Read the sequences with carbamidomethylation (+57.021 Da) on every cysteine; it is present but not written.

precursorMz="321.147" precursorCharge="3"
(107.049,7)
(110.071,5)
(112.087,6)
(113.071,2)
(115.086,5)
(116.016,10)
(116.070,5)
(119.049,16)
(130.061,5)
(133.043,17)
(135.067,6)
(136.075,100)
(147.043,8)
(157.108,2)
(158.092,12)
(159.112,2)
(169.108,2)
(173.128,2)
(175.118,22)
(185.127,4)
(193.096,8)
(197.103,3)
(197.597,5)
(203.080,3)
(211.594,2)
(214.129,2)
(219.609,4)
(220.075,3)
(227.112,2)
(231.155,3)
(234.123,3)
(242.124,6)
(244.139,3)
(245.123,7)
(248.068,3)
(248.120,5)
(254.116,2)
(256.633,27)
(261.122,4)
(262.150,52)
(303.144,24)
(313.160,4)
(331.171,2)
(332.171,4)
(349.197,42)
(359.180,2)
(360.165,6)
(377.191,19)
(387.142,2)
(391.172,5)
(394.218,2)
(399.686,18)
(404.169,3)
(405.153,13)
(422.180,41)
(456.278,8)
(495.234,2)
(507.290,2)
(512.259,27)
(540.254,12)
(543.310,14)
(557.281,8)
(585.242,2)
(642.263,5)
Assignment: YRGYCSR
Certainty: very strong, 99%
PTMs: only the fixed ones | Molecular formula: C40H60N14O12S | Monoisotopic mass: 960.4236 Da | Intensity explained: 70% | Bonds covered: 6 of 6 | Species: Homo sapiens | Measured neutral mass: 960.419 Da | Order taken from the database: none
Peaks accounted for: R-NH3 immonium (112.087), C(cam) immonium (133.043), Y immonium (136.075), y1-H2O (157.108), y1-NH3 (158.092), y1 (175.118), y3-NH3++ (203.080), y3++ (211.594), internal-RG (214.129), internal-CS-CO (220.075), y2-H2O (244.139), y2-NH3 (245.123), internal-CS (248.068), y2 (262.150), b2-NH3 (303.144), a3 (349.197), b3-H2O (359.180), b3-NH3 (360.165), b3 (377.191), y6-NH3++ (391.172), y6++ (399.686), y3-H2O (404.169), y3-NH3 (405.153), y3 (422.180), a4 (512.259), b4 (540.254), y4 (585.242), y5 (642.263)

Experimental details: Sample origin: Homo sapiens. Recorded for this sample: strain: HEK293; material: cells; extract: total proteome; method: SILAC labelling; fraction: 11. Digestion protease: trypsin. Peptides were fragmented with HCD.